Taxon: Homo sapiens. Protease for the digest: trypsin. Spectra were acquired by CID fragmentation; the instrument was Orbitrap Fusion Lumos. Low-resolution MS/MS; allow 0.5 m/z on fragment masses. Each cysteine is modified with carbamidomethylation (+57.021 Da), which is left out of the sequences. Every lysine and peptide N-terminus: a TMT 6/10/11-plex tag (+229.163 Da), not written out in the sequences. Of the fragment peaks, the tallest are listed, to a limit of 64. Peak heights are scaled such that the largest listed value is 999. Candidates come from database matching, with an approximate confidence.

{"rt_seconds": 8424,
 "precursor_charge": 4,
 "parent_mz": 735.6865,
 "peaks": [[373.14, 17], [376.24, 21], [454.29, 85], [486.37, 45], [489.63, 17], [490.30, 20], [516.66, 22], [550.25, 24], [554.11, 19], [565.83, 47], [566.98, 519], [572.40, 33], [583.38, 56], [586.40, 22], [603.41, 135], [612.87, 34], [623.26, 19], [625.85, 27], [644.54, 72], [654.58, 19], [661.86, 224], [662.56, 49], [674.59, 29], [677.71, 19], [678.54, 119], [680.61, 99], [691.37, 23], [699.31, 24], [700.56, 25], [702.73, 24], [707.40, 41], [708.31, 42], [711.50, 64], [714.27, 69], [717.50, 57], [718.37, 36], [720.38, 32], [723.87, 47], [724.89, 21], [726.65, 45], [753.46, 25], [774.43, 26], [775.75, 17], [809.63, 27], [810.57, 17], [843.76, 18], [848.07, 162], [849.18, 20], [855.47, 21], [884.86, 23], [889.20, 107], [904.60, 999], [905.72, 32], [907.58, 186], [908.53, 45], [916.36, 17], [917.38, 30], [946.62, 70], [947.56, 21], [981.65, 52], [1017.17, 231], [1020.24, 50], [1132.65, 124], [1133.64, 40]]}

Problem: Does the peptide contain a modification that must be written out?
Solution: No, there is none to report.

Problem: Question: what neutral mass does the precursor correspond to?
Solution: It is 2938.717 Da, since (m/z − 1.00728) × 4 gives that value.

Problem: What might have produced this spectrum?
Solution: TCLITFKPGAFIPGAPVQPVVLR (0.99)

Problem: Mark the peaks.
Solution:
  454.29 y8(2+)
  486.37 y4
  566.98 y11(2+)
  583.38 y5
  586.40 b3-H2O
  661.86 b7(2+)
  711.50 y6
  717.50 b4
  809.63 y16(2+)
  848.07 b11(2+)
  904.60 b12(2+)
  907.58 y8
  908.53 y8 iso1
  981.65 b14(2+)
  1017.17 b15(2+)
  1132.65 y11
  1133.64 y11 iso1

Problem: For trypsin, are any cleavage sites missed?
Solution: No, none.

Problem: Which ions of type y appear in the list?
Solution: y4, y5, y6, y8, y11 and y16.

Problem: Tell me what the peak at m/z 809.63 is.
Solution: At m/z 809.63 the ion is y16(2+), which denotes the last 16 residues (PGAFIPGAPVQPVVLR), charge 2+.